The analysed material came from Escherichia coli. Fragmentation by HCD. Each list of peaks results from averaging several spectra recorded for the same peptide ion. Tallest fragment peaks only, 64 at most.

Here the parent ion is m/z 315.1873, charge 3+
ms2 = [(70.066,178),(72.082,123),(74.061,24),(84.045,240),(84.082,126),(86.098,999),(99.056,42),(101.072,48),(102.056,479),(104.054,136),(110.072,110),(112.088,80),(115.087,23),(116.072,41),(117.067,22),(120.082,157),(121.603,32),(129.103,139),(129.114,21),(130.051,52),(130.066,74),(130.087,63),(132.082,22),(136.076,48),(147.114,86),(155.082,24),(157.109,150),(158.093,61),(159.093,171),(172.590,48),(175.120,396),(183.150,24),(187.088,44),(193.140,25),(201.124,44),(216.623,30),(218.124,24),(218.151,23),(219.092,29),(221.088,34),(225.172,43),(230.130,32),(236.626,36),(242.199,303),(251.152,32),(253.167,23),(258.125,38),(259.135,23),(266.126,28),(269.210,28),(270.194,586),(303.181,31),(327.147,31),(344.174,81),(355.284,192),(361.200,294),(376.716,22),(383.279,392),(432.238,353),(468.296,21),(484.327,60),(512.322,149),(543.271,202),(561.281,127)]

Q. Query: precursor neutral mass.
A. Mass (neutral) 942.540 Da, computed as (m/z − 1.00728) × 3.

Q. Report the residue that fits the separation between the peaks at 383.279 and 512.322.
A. For a gap of 129.043, the match is glutamate (E), with residue mass 129.043.

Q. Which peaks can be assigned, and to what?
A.
175.120  y1
361.200  y2
432.238  y3
216.623  y3^2
561.281  y4
270.194  b2
383.279  b3
512.322  b4
157.109  y1-H2O
158.093  y1-NH3
344.174  y2-NH3
172.590  y2-NH3^2
543.271  y4-H2O
253.167  b2-NH3
129.114  a1
242.199  a2
355.284  a3
484.327  a4
230.130  AW-CO internal
258.125  AW internal
84.045  immonium E-H2O
86.098  immonium L/I
102.056  immonium E
112.088  immonium R-NH3
159.093  immonium W

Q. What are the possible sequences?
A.
1) RILEAWR [0.99]

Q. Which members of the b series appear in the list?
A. b2, b3 and b4.

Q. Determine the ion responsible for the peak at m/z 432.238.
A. m/z 432.238 is labelled y3, which refers to the last 3 residues (AWR), charge 1+.